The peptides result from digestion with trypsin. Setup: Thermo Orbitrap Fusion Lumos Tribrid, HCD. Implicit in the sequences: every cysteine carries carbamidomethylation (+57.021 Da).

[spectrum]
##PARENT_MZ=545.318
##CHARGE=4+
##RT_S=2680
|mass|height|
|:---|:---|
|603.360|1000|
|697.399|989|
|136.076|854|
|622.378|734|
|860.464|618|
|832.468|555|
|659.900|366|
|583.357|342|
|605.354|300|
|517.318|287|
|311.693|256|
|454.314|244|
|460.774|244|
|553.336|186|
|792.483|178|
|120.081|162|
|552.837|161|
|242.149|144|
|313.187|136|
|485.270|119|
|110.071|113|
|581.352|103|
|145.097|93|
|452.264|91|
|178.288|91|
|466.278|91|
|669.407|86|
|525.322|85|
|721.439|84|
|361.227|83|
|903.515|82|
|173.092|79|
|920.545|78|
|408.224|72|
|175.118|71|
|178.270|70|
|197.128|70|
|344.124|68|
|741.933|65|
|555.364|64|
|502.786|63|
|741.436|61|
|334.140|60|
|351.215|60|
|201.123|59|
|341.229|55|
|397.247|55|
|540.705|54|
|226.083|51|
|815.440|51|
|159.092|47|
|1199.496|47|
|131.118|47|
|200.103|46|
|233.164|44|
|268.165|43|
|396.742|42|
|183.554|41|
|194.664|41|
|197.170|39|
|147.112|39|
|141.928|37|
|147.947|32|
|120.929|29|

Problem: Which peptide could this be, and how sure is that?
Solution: RLALENYITALQAVPPRPR
Posterior probability: 0.99
Alternatives: none in contention

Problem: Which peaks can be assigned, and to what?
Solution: 136.076: imm. Y; 145.097: TA-28 internal; 173.092: TA internal; 175.118: y1; 197.128: VP internal; 200.103: QA internal; 242.149: LQ internal; 268.165: AVP internal; 311.693: y5(2+); 313.187: ALQ internal; 341.229: b3; 351.215: PPR internal; 361.227: y6(2+); 396.742: y7(2+); 452.264: y8-17(2+); 454.314: b4; 460.774: y8(2+); 517.318: y9(2+); 525.322: y4; 552.837: y10(2+); 553.336: y10(2+) iso1; 555.364: a5; 583.357: b5; 603.360: y11(2+); 605.354: y5-17; 622.378: y5; 659.900: y12(2+); 669.407: a6; 697.399: b6; 721.439: y6; 741.436: y13(2+); 741.933: y13(2+) iso1; 792.483: y7; 832.468: a7; 860.464: b7; 903.515: y8-17; 920.545: y8

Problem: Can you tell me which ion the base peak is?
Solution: m/z 603.360 is due to y11(2+), that is, the last 11 residues (TALQAVPPRPR), charge 2+.